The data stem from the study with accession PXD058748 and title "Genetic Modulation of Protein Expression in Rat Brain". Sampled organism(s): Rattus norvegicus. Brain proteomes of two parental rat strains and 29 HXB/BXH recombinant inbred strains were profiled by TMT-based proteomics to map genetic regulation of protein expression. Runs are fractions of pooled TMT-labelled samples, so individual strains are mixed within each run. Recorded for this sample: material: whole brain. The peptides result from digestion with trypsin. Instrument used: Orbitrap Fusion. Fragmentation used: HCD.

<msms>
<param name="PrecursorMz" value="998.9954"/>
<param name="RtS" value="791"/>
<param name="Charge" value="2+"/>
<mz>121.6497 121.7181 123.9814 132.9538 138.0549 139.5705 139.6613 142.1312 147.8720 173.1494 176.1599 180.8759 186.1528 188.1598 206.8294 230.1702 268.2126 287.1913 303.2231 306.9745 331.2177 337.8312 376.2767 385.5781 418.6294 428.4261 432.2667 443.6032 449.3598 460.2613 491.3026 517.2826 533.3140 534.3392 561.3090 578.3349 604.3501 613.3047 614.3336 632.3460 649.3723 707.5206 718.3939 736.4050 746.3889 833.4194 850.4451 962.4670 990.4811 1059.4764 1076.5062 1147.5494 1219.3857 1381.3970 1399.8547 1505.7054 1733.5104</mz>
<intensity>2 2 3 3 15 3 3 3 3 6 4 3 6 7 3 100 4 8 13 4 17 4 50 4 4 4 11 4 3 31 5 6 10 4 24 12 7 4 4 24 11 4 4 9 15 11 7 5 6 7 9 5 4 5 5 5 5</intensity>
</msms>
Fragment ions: 230.1702 -> cleaved tag, 303.2231 -> a1, 331.2177 -> b1, 376.2767 -> y1, 432.2667 -> a2, 460.2613 -> b2, 491.3026 -> y2, 533.3140 -> a3, 561.3090 -> b3, 578.3349 -> y3, 604.3501 -> a4, 614.3336 -> b4-H2O, 632.3460 -> b4, 649.3723 -> y4, 718.3939 -> y5-H2O, 736.4050 -> y5, 746.3889 -> b5, 833.4194 -> b6, 850.4451 -> y6, 962.4670 -> b7, 990.4811 -> p-NH3 2+, 1059.4764 -> b8-NH3, 1076.5062 -> b8, 1147.5494 -> b9
Possible sequences:
#1 (tmt)-TETANSENANSASDK(tmt): confident
Modified residues: a TMT 6/10/11-plex tag on the N-terminus and a TMT 6/10/11-plex tag on K15 | Formula: C74[13C]8H135N21[15N]2O34 | Monoisotopic mass: 1995.9751 Da | Precursor error: +0.6 ppm | Share of listed intensity explained: 73% | Observed mass: 1995.976 Da